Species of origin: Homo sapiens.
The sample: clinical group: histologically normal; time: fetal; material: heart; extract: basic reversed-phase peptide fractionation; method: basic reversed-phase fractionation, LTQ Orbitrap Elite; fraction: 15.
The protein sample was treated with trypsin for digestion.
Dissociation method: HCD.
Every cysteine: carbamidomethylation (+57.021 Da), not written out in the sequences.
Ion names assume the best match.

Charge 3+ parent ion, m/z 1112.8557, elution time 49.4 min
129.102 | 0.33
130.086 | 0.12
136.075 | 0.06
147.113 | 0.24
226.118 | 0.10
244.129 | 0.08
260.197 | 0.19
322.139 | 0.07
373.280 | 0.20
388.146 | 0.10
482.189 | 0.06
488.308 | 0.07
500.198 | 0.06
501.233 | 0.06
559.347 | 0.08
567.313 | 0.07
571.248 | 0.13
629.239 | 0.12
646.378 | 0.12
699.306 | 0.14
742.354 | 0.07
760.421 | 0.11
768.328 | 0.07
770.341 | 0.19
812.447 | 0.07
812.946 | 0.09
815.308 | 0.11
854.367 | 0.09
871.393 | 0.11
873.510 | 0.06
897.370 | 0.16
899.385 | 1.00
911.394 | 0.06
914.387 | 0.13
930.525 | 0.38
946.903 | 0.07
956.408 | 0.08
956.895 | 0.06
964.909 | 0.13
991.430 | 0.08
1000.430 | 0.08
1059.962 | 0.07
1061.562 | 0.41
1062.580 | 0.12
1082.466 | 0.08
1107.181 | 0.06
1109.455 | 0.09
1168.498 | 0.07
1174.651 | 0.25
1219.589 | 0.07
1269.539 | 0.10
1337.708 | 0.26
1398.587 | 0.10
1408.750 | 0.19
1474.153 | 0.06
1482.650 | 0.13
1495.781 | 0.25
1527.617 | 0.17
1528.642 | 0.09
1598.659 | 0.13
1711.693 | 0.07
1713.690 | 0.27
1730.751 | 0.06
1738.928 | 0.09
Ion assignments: y1 147.113 | y2 260.197 | y3 373.280 | y4 488.308 | y5 559.347 | y6 646.378 | y7 760.421 | y8 873.510 | y9 930.525 | y10 1061.562 | y11 1174.651 | y12 1337.708 | y13 1408.750 | y14 1495.781 | y15²⁺ 812.447 | b13 1527.617 | b14 1598.659 | b15 1713.690 | b17²⁺ 964.909 | b18²⁺ 1000.430 | b27²⁺ 1482.650 | y1-H2O 129.102 | y1-NH3 130.086 | b17-NH3²⁺ 956.408 | b18-H2O²⁺ 991.430 | prec-NH3³⁺ 1107.181 | int. DK 244.129 | int. SAY 322.139 | int. NSAD 388.146 | int. PDGTE 500.198 | imm. Y 136.075 | y15²⁺ M+1 812.946
Sequence: [Acetyl]-QREEQAEPDGTEDADKSAYLMGLNSADLLK [98%]
Mods: acetylation on the N-terminus; Elemental formula: C139H222N38O55S; Calculated monoisotopic mass: 3335.5463 Da; Intensity explained: 56%; Bonds covered: 17 of 29; Taxon: Homo sapiens; Residues the ladder does not order: Q1-D13